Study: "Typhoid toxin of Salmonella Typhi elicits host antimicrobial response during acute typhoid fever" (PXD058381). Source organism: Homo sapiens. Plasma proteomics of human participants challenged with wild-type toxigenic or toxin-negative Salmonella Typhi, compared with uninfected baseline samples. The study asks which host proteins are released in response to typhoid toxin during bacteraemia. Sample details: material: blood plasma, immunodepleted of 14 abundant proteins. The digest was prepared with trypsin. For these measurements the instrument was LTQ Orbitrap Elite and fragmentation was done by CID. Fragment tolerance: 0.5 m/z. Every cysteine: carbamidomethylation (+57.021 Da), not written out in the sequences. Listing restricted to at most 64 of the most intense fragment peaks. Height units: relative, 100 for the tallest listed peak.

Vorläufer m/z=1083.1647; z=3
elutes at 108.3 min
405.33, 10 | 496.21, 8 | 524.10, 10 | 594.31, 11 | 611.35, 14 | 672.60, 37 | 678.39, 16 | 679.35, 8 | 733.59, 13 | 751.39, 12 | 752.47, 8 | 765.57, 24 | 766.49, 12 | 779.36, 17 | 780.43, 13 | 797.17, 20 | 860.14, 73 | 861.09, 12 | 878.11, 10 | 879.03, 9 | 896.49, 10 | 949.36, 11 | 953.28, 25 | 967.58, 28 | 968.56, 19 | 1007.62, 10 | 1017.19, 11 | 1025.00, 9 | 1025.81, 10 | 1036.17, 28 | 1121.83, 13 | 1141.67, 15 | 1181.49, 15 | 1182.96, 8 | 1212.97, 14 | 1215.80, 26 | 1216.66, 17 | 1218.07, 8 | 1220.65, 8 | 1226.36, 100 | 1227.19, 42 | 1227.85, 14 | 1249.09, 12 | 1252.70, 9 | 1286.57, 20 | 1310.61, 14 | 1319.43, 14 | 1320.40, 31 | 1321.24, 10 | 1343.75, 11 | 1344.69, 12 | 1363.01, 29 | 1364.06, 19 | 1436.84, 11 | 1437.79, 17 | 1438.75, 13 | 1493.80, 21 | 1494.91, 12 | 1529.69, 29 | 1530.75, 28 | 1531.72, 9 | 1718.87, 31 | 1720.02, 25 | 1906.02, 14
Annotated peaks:
405.33,y3 +EEK
678.39,y5 +SW
896.49,y7 +AF
967.58,y8 +A
1181.49,y10 +VD
1252.70,y11 +A
1436.84,y13 +PS
1493.80,y14 +G
1718.87,y16 +PQ
860.14,y16(2+)
953.28,y17(2+) +W
1017.19,y18(2+) +Q
1226.36,y22(2+)
1319.43,y23(2+) +W
1363.01,y24(2+) +S
524.10,b4
611.35,b5 +S
797.17,b6 +W
1007.62,b8 +PI
1215.80,b10 +AH
1343.75,b11 +Q
672.60,b11(2+)
1529.69,b12 +W
765.57,b12(2+)
878.11,b14(2+) +PQ
779.36,b6-H2O
1025.00,b18-H2O(2+)
1320.40,b24-H2O(2+)
496.21,a4
679.35,y5 isotope
968.56,y8 isotope
1216.66,b10 isotope
1494.91,y14 isotope
1530.75,b12 isotope
1720.02,y16 isotope
Assignment: [+27.9949]-DGWHSWPIAHQWPQGPSAVDAAFSWEEK
Confidence: 85%
Elemental formula: C151H199N39O43
Precursor error: +4.3 ppm
Intensity explained: 66%
Cleavages seen: 15 of 27
From protein: Hemopexin (HPX, P02790)
Residues: 290-317